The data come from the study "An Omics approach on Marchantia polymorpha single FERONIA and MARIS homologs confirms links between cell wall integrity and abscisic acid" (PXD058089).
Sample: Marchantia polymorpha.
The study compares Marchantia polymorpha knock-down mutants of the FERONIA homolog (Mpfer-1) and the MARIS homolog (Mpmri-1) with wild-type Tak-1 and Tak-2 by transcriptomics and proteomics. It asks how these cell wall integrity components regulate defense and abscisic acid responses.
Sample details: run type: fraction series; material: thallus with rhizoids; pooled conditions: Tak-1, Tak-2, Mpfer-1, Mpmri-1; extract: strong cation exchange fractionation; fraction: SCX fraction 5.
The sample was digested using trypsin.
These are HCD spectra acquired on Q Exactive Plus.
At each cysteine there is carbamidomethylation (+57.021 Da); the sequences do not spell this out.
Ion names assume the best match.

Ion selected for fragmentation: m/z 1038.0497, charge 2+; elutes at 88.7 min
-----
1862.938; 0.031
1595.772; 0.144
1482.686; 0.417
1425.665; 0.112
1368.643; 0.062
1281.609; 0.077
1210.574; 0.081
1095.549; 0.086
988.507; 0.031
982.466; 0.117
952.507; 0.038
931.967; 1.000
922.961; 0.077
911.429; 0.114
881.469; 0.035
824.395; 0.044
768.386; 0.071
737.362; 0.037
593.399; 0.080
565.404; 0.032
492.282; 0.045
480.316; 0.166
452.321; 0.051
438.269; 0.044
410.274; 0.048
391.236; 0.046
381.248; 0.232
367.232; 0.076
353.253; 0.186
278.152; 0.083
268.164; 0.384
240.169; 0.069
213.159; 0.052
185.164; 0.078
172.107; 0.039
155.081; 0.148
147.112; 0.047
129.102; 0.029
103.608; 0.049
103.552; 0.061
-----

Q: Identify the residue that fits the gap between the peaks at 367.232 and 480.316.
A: The step is 113.084; leucine or isoleucine (L/I) has residue mass 113.084 and matches it.

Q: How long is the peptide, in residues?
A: It has 21 residues.

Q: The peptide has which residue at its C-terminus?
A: That is lysine (K).

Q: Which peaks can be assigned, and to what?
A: y1 147.112, y2 278.152, y3 391.236, y4 492.282, y6 737.362, y7 824.395, y8 911.429, y9 982.466, y10 1095.549, y11 1210.574, y12 1281.609, y13 1368.643, y14 1425.665, y15 1482.686, y16 1595.772, y19 1862.938, y19^2 931.967, y20^2 988.507, b2 213.159, b4 367.232, b5 480.316, b6 593.399, y1-18 129.102, y19-18^2 922.961, a2 185.164, a5 452.321, a6 565.404, int PG 155.081, int LPG 268.164, int LPGL 381.248, int PGLIG 438.269

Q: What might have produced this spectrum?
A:
1. VLPGLIGGSADLASSNMTLMK (99%)

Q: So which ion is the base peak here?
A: mz=931.967; ion=y19^2; description=the last 19 residues (PGLIGGSADLASSNMTLMK), charge 2+